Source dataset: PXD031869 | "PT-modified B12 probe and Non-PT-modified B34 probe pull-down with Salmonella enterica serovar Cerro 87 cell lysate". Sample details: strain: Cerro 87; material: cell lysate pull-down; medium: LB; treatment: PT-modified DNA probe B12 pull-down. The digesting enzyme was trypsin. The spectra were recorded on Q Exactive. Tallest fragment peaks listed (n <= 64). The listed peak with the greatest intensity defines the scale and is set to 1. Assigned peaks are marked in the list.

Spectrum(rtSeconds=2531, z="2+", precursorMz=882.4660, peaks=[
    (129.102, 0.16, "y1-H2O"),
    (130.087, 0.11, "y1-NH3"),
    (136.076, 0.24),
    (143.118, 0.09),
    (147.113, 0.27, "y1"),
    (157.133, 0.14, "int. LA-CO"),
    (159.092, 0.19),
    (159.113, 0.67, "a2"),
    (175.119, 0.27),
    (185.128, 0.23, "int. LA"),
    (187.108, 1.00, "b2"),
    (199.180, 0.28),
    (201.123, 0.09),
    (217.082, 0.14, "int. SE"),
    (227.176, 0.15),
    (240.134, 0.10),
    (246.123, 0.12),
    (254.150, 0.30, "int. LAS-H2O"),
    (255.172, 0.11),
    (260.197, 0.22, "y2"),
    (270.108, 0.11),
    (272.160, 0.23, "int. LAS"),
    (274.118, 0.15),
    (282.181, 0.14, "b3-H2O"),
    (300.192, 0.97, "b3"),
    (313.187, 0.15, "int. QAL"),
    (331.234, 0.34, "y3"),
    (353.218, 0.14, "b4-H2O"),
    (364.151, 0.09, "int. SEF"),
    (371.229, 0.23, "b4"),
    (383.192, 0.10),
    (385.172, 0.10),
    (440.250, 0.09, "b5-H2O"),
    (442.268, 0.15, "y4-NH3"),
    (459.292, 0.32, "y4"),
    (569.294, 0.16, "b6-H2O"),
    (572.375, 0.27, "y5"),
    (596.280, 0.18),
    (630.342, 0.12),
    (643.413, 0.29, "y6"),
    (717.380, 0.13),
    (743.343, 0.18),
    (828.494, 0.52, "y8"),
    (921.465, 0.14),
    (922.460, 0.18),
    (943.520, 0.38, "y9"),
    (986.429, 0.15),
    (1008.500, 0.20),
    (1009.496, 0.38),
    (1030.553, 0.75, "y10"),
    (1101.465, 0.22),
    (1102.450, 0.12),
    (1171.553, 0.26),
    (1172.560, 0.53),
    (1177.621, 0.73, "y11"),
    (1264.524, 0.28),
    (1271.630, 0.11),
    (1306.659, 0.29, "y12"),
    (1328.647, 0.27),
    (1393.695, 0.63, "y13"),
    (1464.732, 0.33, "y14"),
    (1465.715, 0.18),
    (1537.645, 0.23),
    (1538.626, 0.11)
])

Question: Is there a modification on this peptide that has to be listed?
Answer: No reportable modification.

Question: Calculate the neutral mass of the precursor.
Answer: (m/z − 1.00728) × 2 = 1762.917 Da.

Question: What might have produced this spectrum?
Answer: SVLASEFSDGQALQALK (0.99)

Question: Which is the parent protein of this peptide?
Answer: Aldehyde-alcohol dehydrogenase (adhE, A0A2T9QFM1), residues 664 to 680; number of other genes with the same peptide: 1.